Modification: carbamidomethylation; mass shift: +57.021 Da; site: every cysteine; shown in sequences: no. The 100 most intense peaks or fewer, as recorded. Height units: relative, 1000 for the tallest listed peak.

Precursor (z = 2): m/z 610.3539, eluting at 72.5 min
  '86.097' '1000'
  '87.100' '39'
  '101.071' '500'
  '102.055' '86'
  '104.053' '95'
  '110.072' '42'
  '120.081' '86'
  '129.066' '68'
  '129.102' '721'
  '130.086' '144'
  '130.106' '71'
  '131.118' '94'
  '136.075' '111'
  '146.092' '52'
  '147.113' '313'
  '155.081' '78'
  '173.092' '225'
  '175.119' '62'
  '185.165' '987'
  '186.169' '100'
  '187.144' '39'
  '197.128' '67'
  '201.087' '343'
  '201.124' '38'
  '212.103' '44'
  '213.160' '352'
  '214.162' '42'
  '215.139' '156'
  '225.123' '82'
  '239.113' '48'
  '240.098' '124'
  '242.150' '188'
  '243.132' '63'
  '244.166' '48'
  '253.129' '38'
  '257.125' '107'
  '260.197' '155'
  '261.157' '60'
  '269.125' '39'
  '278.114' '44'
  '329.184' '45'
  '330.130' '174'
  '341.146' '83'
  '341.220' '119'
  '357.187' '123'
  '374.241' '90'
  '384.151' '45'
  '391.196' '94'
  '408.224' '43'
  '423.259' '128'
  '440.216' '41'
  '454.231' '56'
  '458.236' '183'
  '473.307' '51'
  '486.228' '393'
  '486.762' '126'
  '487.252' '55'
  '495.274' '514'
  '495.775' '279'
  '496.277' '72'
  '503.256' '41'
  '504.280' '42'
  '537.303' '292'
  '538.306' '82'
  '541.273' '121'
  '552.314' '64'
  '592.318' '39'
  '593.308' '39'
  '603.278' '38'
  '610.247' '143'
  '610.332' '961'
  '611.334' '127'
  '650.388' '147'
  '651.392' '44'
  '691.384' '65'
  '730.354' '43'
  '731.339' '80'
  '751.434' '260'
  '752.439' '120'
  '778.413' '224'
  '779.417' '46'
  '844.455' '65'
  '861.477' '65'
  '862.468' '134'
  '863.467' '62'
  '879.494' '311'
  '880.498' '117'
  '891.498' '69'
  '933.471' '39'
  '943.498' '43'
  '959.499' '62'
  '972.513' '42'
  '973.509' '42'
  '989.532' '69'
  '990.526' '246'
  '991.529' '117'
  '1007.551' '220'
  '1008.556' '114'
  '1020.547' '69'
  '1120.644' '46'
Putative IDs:
* VLQQTINYLK (prob. 99%)
PTMs: none; Elemental formula: C56H94N14O16; Calculated monoisotopic mass: 1218.6972 Da; Precursor error: -3.3 ppm; Intensity explained: 61%; Bond coverage: 9 of 9; Protein: Importin N-terminal domain-containing protein (NEMVEDRAFT_v1g177781, A7RH01); Protein positions: 280-289; Precursor neutral mass: 1218.693 Da; Order not fixed by the main ion series: none
Assigned peaks: 147.113: y1; 260.197: y2; 423.259: y3; 537.303: y4; 650.388: y5; 751.434: y6; 879.494: y7; 1007.551: y8; 504.280: y8++; 1120.644: y9; 213.160: b2; 341.220: b3; 129.102: y1-H2O; 130.086: y1-NH3; 861.477: y7-H2O; 862.468: y7-NH3; 989.532: y8-H2O; 990.526: y8-NH3; 495.274: y8-H2O++; 552.314: b5-H2O; 185.165: a2; 187.144: internal TI-CO; 197.128: internal TI-H2O; 215.139: internal TI; 242.150: internal LQ; 257.125: internal QQ; 278.114: internal NY; 329.184: internal TIN; 391.196: internal INY; 86.097: immonium L/I; 101.071: immonium Q; 136.075: immonium Y; 87.100: immonium L/I iso1; 130.106: y1-H2O iso1; 186.169: a2 iso1; 214.162: b2 iso1; 495.775: y8-H2O++ iso1; 496.277: y8-H2O++ iso2; 538.306: y4 iso1; 651.392: y5 iso1; 752.439: y6 iso1; 863.467: y7-NH3 iso1; 880.498: y7 iso1; 991.529: y8-NH3 iso1; 1008.556: y8 iso1

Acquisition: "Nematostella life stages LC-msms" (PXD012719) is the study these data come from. The sample material stems from Nematostella vectensis. Digestion: trypsin. Acquisition: HCD on Q Exactive.